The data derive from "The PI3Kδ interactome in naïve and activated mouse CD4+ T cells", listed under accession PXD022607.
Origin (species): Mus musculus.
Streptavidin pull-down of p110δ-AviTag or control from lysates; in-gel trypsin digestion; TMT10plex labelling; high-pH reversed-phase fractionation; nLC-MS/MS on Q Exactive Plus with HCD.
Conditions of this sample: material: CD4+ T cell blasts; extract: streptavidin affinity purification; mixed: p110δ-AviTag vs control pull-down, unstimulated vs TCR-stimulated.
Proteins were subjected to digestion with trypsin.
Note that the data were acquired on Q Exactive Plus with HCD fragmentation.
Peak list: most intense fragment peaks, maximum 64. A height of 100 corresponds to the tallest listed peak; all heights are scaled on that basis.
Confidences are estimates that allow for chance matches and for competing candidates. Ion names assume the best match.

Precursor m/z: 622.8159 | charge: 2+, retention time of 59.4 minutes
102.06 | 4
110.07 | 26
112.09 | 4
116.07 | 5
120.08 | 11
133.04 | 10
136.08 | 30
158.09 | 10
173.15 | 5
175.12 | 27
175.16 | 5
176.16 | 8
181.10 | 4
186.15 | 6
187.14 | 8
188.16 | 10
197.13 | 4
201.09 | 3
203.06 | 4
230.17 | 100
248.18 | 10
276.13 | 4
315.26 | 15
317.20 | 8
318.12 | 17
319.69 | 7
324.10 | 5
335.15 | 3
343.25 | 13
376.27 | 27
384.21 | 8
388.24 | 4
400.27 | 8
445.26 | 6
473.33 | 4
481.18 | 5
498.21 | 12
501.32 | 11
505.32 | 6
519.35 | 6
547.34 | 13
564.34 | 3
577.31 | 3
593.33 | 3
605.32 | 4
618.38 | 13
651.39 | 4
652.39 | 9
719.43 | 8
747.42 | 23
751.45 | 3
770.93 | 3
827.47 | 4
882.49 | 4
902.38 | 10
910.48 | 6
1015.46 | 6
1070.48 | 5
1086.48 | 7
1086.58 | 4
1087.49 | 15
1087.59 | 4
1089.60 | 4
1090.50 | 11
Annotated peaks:
y1	175.12
y2	335.15
y3	498.21
y7	902.38
b1	343.25
b2	400.27
b3	547.34
b4	618.38
b5	747.42
b6	910.48
y1-NH3	158.09
y2-NH3	318.12
y3-NH3	481.18
a1	315.26
a3	519.35
a5	719.43
a6	882.49
internal GFA	276.13
immonium E	102.06
immonium R-NH3	112.09
immonium F	120.08
immonium C(cam)	133.04
immonium Y	136.08
intact tag	230.17
Best hit: [+229.1629]-LGFAEYC[+57.0215]R
P(correct): 0.99
Mods: a TMT 6/10/11-plex tag on the N-terminus and carbamidomethylation on C7; Formula: C53[13C]4H86N13[15N]O15S; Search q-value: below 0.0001; From protein: DNA replication licensing factor MCM6 (Mcm6, P97311); Species: Mus musculus; Observed mass: 1243.617 Da